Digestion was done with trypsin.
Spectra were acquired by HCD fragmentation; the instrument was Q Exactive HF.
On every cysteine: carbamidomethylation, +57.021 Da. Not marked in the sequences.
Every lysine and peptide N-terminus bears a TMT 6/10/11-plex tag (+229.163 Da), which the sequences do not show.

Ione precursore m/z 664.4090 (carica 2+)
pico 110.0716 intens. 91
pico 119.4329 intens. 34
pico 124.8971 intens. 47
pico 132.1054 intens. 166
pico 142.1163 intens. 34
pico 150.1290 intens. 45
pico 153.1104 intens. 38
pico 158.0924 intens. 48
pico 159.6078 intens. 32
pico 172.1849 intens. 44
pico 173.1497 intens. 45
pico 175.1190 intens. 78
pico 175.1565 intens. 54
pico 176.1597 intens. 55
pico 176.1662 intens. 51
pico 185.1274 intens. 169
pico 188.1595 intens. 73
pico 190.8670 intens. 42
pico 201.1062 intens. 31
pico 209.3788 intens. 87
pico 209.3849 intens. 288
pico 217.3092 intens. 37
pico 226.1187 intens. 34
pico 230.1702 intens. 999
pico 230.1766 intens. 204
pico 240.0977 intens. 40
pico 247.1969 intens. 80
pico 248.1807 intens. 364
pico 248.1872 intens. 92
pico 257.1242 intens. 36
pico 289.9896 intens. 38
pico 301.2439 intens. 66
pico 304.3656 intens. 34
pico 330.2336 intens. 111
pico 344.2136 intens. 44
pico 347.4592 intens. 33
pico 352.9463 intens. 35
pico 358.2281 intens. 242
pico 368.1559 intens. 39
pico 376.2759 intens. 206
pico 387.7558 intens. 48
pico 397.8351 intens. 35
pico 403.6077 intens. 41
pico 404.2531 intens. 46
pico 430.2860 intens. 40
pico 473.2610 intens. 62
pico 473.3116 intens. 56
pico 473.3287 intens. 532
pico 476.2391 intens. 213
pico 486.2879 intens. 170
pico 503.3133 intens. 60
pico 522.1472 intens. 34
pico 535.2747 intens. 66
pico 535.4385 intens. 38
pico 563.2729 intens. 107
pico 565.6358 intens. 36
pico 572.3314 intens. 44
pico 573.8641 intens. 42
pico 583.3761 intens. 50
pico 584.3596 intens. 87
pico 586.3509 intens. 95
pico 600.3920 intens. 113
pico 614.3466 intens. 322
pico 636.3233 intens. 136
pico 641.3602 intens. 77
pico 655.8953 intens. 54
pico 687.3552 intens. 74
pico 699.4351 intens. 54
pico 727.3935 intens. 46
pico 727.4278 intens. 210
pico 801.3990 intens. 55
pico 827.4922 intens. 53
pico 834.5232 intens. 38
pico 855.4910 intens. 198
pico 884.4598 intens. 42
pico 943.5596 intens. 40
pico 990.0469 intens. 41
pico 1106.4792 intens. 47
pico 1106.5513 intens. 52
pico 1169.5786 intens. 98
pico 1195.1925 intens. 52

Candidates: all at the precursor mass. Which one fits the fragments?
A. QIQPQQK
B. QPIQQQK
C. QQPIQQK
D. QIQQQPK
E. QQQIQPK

It is E, QQQIQPK.

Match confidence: 0.98
Labelled peaks:
230.1702 intact tag
330.2336 a(1)
358.2281 b(1)
376.2759 y(1)
473.3287 y(2)
486.2879 b(2)
583.3761 y(3)-18
584.3596 y(3)-17
586.3509 a(3)
614.3466 b(3)
655.8953 prec-17^2+
699.4351 a(4)
727.4278 b(4)
827.4922 a(5)
855.4910 b(5)